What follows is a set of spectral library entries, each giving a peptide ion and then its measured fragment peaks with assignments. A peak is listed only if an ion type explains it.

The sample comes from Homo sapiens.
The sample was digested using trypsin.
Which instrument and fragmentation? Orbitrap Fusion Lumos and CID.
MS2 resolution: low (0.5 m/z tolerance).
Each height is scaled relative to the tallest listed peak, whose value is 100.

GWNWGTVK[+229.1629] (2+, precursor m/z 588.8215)
mz 376.2 intens 66 = y1
mz 377.2 intens 12 = y1 M+1
mz 467.3 intens 16 = y6(2+)
mz 475.3 intens 15 = y2
mz 516.2 intens 8 = a4
mz 544.2 intens 16 = b4
mz 560.5 intens 7 = y7(2+)
mz 580.0 intens 100 = parent-H2O(2+)
mz 633.4 intens 30 = y4
mz 634.3 intens 8 = y4 M+1
mz 702.2 intens 8 = b6
mz 783.3 intens 10 = b7-H2O
mz 784.3 intens 13 = b7-NH3
mz 801.4 intens 18 = b7
mz 802.4 intens 9 = b7 M+1
mz 819.4 intens 11 = y5
Assignment confidence: 0.99

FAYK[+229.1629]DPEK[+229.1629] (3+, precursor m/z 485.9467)
mz 191.1 intens 5 = a2
mz 219.1 intens 7 = b2
mz 301.7 intens 100 = y3(2+)
mz 370.2 intens 7 = b4(2+)
mz 376.3 intens 12 = y1
mz 413.3 intens 28 = y6(3+)
mz 427.8 intens 40 = b5(2+)
mz 468.0 intens 8 = b6-NH3(2+)
mz 505.3 intens 9 = y2
mz 537.9 intens 15 = y5(2+)
mz 540.9 intens 6 = b7(2+)
mz 602.4 intens 38 = y3
mz 603.4 intens 6 = y3 M+1
mz 619.5 intens 13 = y6(2+)
mz 717.5 intens 5 = y4
mz 854.5 intens 32 = b5
mz 855.4 intens 10 = b5 M+1
Assignment confidence: 0.99